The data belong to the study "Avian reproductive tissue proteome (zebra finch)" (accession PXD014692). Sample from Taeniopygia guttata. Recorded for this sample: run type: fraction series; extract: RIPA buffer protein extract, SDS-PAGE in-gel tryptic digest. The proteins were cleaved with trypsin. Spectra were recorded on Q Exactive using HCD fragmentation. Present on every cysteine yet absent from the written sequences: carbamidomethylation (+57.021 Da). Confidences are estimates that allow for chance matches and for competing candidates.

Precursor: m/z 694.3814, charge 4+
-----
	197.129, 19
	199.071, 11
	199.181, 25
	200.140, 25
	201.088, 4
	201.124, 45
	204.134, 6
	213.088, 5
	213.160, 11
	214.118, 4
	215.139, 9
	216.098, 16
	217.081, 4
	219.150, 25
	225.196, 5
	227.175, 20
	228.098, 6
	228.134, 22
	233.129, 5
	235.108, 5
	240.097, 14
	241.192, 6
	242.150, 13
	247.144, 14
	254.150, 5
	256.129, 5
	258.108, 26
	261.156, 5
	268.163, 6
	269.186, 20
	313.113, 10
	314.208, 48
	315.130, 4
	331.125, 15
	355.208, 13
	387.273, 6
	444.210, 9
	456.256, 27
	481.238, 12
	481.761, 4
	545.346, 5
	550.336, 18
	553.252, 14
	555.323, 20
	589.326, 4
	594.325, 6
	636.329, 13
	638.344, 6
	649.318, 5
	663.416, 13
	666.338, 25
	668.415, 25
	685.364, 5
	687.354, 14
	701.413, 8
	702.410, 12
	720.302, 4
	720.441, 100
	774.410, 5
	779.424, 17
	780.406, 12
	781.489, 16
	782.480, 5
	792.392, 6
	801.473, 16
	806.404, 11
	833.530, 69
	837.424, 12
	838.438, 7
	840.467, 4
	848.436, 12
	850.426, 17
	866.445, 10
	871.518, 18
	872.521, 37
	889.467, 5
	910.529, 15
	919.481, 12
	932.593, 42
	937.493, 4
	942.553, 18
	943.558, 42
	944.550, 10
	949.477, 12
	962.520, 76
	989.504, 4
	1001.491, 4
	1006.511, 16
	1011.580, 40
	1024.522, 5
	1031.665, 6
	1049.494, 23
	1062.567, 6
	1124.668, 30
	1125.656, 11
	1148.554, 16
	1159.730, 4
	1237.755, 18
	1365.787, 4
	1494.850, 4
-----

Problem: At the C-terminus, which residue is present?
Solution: Lysine, i.e. K.

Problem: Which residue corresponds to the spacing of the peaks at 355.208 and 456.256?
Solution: The residue matching the gap of 101.048 is threonine (T), residue mass 101.048.

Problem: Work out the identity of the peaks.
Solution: int. ILS = 314.208 | y2-NH3+ = 201.124 | y9+ = 1011.580 | y10+ = 1124.668 | y4+ = 456.256 | b6+ = 666.338 | a2+ = 200.140 | y6+ = 668.415 | b2+ = 228.134 | y5+ = 555.323 | y11+ = 1237.755 | b7+ = 779.424 | b10-H2O+ = 1006.511 | y7+ = 781.489 | int. SAG = 216.098 | y8+ = 910.529 | b5+ = 553.252 | y3+ = 355.208 | b8-H2O+ = 848.436 | b9-H2O+ = 919.481 | b8+ = 866.445 | a6+ = 638.344 | b6-NH3+ = 649.318 | b10+ = 1024.522 | y13+ = 1494.850 | b9+ = 937.493 | y15++ = 840.467 | int. GQE = 315.130

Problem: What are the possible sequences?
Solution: {"LNMHGILSASAGQEQLLTELLVTHAK": "high, 90%"}

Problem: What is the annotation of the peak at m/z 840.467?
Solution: It is y15++ at m/z 840.467: the last 15 residues (GQEQLLTELLVTHAK), charge 2+.

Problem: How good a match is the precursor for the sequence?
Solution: Against the calculated m/z of 694.3772, the error is +6.1 ppm.

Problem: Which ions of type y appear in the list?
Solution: y3, y4, y5, y6, y7, y8, y9, y10, y11, y13 and y15.

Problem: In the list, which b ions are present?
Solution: b2, b5, b6, b7, b8, b9 and b10.